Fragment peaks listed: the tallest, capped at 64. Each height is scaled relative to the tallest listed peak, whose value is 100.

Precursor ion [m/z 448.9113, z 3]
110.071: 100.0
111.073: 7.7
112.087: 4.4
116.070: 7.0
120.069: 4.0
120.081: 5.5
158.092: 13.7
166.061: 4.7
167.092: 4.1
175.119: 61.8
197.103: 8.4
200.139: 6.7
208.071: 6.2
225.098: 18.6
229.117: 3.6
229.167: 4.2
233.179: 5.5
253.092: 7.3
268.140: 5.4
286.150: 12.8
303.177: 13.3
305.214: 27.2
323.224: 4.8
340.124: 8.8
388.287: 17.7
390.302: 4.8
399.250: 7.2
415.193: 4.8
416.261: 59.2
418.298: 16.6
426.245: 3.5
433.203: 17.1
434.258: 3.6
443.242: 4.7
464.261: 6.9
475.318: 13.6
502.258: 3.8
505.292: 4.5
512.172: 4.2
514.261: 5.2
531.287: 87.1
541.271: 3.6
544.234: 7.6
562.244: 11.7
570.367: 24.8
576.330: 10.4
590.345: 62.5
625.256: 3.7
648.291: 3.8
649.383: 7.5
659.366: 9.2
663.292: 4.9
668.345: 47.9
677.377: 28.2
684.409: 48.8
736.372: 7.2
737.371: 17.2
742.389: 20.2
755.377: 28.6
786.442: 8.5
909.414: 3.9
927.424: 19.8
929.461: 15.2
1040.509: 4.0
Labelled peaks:
H immonium 110.071
H immonium 13C 111.073
R-NH3 immonium 112.087
y1-NH3 158.092
y1 175.119
internal-SH-CO 197.103
internal-SH 225.098
internal-DL 229.117
internal-HD 253.092
y2-NH3 286.150
y2 303.177
intact tag 305.214
internal-DSH 340.124
a1 390.302
y3 416.261
b1 418.298
b2 475.318
y4-NH3 514.261
y4 531.287
b3 590.345
a4 649.383
b4-H2O 659.366
y5 668.345
b4 677.377
y6-H2O 737.371
y6 755.377
y8-H2O 909.414
y8 927.424
b6 929.461
Proposed sequence: [TMTpro]-LGDSHDLQR [very high, 99%]
Calculated monoisotopic mass: 1343.7118 Da
Precursor error: +0.2 ppm
Intensity explained: 71%
Bonds covered: 8 of 8
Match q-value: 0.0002
Protein match: Spectrin alpha chain, non-erythrocytic 1 (Sptan1, P16546)
Position in protein: 1335-1343
Organism: Mus musculus
Measured neutral mass: 1343.712 Da
Stretches of unproven order: none

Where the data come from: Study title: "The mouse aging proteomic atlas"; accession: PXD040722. Source organism: Mus musculus. Experimental condition: strain: C57BL/6J; genotype: wild type; mixed in run: ages 6, 15, 24 and 30 months. For digestion, trypsin was used. Data were collected on Orbitrap Fusion Lumos.